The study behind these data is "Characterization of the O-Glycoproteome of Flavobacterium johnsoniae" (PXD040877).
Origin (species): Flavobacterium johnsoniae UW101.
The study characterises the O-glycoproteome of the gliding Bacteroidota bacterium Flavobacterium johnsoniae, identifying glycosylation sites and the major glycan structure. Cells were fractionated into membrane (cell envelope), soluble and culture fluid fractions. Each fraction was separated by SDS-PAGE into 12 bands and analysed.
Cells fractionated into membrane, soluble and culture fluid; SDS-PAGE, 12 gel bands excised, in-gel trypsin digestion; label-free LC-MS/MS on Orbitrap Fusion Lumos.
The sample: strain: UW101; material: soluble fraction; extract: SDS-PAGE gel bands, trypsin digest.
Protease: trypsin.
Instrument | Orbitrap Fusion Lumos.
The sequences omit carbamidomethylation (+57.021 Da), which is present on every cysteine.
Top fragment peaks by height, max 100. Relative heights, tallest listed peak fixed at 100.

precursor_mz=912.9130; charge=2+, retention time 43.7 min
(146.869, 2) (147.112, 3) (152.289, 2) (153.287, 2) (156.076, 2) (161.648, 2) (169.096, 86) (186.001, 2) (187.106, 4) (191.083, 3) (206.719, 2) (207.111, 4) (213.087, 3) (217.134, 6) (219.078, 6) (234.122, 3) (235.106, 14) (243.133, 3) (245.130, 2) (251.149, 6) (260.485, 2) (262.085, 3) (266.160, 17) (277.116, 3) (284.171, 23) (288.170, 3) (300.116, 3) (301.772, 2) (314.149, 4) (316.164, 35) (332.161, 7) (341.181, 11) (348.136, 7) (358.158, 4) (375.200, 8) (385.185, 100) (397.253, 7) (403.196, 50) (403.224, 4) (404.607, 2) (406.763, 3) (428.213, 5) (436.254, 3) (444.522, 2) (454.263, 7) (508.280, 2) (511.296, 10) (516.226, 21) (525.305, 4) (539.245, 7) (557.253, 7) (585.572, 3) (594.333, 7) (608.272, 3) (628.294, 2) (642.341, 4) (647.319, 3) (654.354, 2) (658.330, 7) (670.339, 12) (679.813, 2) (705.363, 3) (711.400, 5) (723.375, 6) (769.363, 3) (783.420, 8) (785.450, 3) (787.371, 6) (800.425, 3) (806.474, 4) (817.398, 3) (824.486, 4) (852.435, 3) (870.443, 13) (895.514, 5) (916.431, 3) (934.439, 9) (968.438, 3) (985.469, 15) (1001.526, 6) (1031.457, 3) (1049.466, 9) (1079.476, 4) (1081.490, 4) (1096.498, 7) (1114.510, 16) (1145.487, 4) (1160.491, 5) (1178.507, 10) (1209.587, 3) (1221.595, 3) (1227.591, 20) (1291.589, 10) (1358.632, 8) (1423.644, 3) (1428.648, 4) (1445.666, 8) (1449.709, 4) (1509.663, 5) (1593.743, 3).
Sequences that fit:
* (+26.02)-AAFSMLEDFEM(+15.99)NLHK | 90%
Mods: an acetaldehyde adduct on the N-terminus and oxidation on M11
Theoretical neutral mass: 1823.8222 Da
Mass error: -5.9 ppm
Matched intensity: 74%
Bonds covered: 13 of 14
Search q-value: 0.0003
Protein: Hemerythrin HHE cation binding domain protein (Fjoh_4057, A5FCK3)
Order not shown by the fragments: A1-A2
What each peak is:
- b4-H2O, 385.185
- b2, 169.096
- b4, 403.196
- b3, 316.164
- y2, 284.171
- b5-H2O, 516.226
- y10-CH4SO, 1227.591
- y2-H2O, 266.160
- y9-CH4SO, 1114.510
- y8-CH4SO, 985.469
- FS internal, 235.106
- y7-CH4SO, 870.443
- y9, 1178.507
- y10, 1291.589
- y4, 511.296
- y7, 934.439
- y8, 1049.466
- y11-CH4SO, 1358.632
- y12-CH4SO, 1445.666
- a4, 375.200
- y5-CH4SO, 594.333
- y3, 397.253
- y5, 658.330
- SML internal, 332.161
- ML-CO internal, 217.134
- LH internal, 251.149
- y6-CH4SO, 723.375
- y6, 787.371
- SM internal, 219.078
- y9-H2O, 1160.491
- y12, 1509.663
- SML-H2O internal, 314.149
- FS-CO internal, 207.111
- LED internal, 358.158
- y8-H2O, 1031.457
- b6, 647.319
- a3, 288.170
- y1, 147.112
- y6-H2O, 769.363
- FE internal, 277.116
- SM-CO internal, 191.083
- M(+15.99)N internal, 262.085
- LE internal, 243.133
- y7-H2O, 916.431
- ML internal, 245.130